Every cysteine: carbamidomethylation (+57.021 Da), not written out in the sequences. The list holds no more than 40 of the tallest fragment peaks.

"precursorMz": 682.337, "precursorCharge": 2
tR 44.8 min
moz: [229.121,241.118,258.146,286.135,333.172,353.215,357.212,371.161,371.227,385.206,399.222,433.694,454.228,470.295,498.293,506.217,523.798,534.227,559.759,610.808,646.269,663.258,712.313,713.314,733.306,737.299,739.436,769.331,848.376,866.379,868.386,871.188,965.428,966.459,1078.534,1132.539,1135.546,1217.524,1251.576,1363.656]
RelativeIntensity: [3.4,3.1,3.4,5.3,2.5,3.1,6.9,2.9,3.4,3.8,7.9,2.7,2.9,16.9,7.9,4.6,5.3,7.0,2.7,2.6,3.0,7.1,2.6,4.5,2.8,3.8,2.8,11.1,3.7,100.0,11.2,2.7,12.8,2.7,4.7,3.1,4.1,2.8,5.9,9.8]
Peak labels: 333.172 -> y3+ +EGK, 712.313 -> y6+ +SEY, 769.331 -> y7+ +G, 866.379 -> y8+ +P, 433.694 -> y8++, 1078.534 -> y10+ +LV, 1135.546 -> y11+ +G, 229.121 -> b2+ +LN[Deamidated], 286.135 -> b3+ +G, 399.222 -> b4+ +L, 498.293 -> b5+ +V, 848.376 -> y8-H2O+, 559.759 -> y11-NH3++, 258.146 -> a3+, 371.227 -> a4+, 470.295 -> a5+, 1363.656 -> precursor+, 385.206 -> int(N[Deamidated]GLV), 663.258 -> int(PGSEYE)
Best hit: LN[Deamidated]GLVPGSEYEGK, probability 95%
Formula: C60H94N14O22
Matched intensity: 68%
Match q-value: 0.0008
Order taken from the database: L1-N2, S8-Y10, E11-K13

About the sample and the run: Proteins were proteolysed with trypsin. Spectrometer: timsTOF Pro.